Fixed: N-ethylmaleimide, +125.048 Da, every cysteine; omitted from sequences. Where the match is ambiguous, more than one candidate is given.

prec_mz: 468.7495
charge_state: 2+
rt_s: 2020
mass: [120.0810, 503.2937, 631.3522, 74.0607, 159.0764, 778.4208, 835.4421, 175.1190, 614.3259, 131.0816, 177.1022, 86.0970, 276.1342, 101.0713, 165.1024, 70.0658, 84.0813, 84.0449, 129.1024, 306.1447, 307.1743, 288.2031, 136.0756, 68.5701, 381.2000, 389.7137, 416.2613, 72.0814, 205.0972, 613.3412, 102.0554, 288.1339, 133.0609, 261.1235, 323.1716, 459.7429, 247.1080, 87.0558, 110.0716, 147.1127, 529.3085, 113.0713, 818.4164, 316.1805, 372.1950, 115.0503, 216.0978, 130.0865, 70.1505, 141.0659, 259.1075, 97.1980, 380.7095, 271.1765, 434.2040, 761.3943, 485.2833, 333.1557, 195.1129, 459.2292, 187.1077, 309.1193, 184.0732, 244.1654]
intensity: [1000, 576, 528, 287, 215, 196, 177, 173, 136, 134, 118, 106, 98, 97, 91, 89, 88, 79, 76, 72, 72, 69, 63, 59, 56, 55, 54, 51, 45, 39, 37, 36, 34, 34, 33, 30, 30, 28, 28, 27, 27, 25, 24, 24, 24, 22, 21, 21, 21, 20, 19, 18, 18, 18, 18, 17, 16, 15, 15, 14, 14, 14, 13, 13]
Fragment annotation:
m/z 74.0607: a1
m/z 84.0449: Imm-Q-NH3
m/z 86.0970: Imm-L/I
m/z 101.0713: Imm-Q
m/z 120.0810: Imm-F
m/z 131.0816: a2
m/z 141.0659: b2-H2O
m/z 159.0764: b2
m/z 175.1190: y1
m/z 177.1022: int. GF-CO
m/z 205.0972: int. GF
m/z 216.0978: int. QS
m/z 271.1765: y2-NH3
m/z 276.1342: int. FQ
m/z 288.1339: b3-H2O
m/z 288.2031: y2
m/z 306.1447: b3
m/z 307.1743: y5-H2O^2+
m/z 316.1805: y5^2+
m/z 333.1557: int. GFQ
m/z 380.7095: y6-H2O^2+
m/z 381.2000: y6-NH3^2+
m/z 389.7137: y6^2+
m/z 416.2613: y3
m/z 434.2040: b4
m/z 459.7429: precursor-H2O^2+
m/z 485.2833: y4-H2O
m/z 503.2937: y4
m/z 613.3412: y5-H2O
m/z 614.3259: y5-NH3
m/z 631.3522: y5
m/z 761.3943: y6-NH3
m/z 778.4208: y6
m/z 818.4164: y7-NH3
m/z 835.4421: y7
Candidates:
  TGFQSQIR [very high]
Mods: none
Chemical formula: C40H65N13O13
Calculated mass: 935.4825 Da
Explained intensity: 82%
Taxon: Caenorhabditis elegans
Cleavage: one end was not made by the enzyme

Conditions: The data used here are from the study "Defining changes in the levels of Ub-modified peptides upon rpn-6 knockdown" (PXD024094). Sample source (organism): Caenorhabditis elegans. Worms lysed in urea, trypsin digested, diGly (K-ε-GG) antibody enrichment of Ub-peptides, C18 StageTip cleanup, label-free LC-MS/MS on Q Exactive Plus. Experimental condition: material: whole worms; genotype: wild type; time: day 5 of adulthood; extract: diGly (K-ε-GG) peptide enrichment; treatment: vector RNAi (control). Proteolytic enzyme: trypsin. The method of fragmentation was HCD.